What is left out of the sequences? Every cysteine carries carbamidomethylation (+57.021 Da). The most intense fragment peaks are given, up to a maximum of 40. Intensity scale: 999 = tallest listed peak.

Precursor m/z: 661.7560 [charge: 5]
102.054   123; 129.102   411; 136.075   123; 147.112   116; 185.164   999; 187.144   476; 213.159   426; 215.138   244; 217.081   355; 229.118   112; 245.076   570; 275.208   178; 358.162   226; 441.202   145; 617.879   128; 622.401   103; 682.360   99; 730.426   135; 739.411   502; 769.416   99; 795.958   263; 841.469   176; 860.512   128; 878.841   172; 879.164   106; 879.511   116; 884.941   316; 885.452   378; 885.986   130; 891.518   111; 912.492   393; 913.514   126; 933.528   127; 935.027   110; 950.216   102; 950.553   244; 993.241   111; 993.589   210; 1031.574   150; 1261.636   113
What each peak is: 147.112 (y1 +K); 275.208 (y2 +K); 617.879 (y10^2); 739.411 (y12^2 +EN); 795.958 (y13^2 +I); 912.492 (y23^3); 213.159 (b2 +VL); 129.102 (y1-18); 185.164 (a2); 358.162 (LDE internal); 102.054 (Imm-E); 136.075 (Imm-Y)
Proposed sequence: VLDELTLARADLEM(ox)QIENLKEELAYLKK
Chance of being right: 0.90
PTMs: oxidation on M14; Elemental formula: C146H246N36O48S; Precursor mass error: -6.0 ppm; Share of listed intensity explained: 42%; Protein match: Keratin, type I cytoskeletal 17 (KRT17, Q04695); Position in protein: 193-220; Organism: Homo sapiens; Residues the ladder does not order: V1-L2, D3-L5, T6-Q15, E17-N18, L19-L26

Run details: Sample organism: Homo sapiens. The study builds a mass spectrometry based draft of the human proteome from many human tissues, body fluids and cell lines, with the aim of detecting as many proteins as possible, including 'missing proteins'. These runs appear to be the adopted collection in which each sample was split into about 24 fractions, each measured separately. Proteins were subjected to digestion with trypsin. Precursors were fragmented using HCD.